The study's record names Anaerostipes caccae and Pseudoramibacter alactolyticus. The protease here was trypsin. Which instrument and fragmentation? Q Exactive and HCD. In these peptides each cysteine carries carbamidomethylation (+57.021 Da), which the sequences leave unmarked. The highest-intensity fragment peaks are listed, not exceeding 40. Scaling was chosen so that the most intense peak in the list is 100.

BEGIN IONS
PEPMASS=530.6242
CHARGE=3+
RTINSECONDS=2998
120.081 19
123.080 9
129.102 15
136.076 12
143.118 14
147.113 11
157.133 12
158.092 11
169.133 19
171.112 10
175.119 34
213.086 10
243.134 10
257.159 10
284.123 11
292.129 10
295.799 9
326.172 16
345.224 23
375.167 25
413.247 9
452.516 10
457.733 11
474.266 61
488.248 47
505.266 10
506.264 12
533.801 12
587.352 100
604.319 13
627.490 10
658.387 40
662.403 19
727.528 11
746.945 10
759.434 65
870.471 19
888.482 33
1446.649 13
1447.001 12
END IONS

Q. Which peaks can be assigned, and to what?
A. 175.119 y1, 345.224 y3, 474.266 y4, 587.352 y5, 658.387 y6, 759.434 y7, 888.482 y8, 292.129 b2, 506.264 b4, 158.092 y1-NH3, 257.159 y2-NH3, 870.471 y8-H2O, 533.801 y10-H2O++, 375.167 b3-H2O, 488.248 b4-H2O, 143.118 int(AV-CO), 171.112 int(AV), 243.134 int(LE), 326.172 int(PVE), 136.076 Imm-Y

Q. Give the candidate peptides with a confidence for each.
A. QYTIPVETALEAVR
Probability correct: 99%

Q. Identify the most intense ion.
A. The m/z 587.352 peak is y5, meaning the last 5 residues (LEAVR), charge 1+.

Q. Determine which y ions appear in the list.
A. y1, y3, y4, y5, y6, y7 and y8.